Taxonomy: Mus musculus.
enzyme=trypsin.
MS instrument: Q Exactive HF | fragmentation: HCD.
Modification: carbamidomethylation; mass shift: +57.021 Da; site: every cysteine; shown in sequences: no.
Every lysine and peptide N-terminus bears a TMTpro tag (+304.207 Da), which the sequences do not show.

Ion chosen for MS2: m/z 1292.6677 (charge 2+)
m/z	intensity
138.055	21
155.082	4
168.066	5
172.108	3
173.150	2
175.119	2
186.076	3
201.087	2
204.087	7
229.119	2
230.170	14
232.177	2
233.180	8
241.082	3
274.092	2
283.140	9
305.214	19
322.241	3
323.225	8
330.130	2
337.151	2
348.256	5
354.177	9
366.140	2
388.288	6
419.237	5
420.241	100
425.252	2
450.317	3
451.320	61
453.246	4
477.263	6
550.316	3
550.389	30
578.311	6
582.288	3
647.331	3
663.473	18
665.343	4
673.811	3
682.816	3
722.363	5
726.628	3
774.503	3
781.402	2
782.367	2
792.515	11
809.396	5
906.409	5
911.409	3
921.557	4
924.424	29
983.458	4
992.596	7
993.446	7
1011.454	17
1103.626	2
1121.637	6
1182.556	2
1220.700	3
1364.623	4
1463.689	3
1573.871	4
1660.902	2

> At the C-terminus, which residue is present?
Residue: lysine (K).

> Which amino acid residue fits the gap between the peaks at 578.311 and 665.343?
Peak-to-peak difference 87.032; matches serine (S), residue mass 87.032.

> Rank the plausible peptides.
N[Deamidated]GTSGSDSPGQAVEAEEIVK [0.99]

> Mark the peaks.
420.241 -> b1, 451.320 -> y1, 550.389 -> y2, 924.424 -> b7, 305.214 -> whole tag, 663.473 -> y3, 1011.454 -> b8, 792.515 -> y4, 354.177 -> int(PGQA), 283.140 -> int(PGQ), 993.446 -> b8-H2O, 992.596 -> y6, 1121.637 -> y7, 578.311 -> b3, 477.263 -> b2, 809.396 -> b6, 906.409 -> b7-H2O, 722.363 -> b5, 921.557 -> y5, 1364.623 -> b12, 665.343 -> b4, 983.458 -> a8, 155.082 -> int(PG), 453.246 -> int(PGQAV), 1573.871 -> y12, 647.331 -> b4-H2O, 774.503 -> y4-H2O, 1220.700 -> y8, 1463.689 -> b13, 582.288 -> int(PGQAVE), 550.316 -> a3, 201.087 -> int(EA), 781.402 -> a6, 1660.902 -> y13, 1103.626 -> y7-H2O, 330.130 -> int(EAE), 229.119 -> int(VE)

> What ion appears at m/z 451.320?
The m/z 451.320 peak is y1, meaning the last residue (K), charge 1+.

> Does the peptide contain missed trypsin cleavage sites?
Count: 0.

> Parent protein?
CTD small phosphatase-like protein 2 (Ctdspl2, Q8BG15), residues 158 to 177.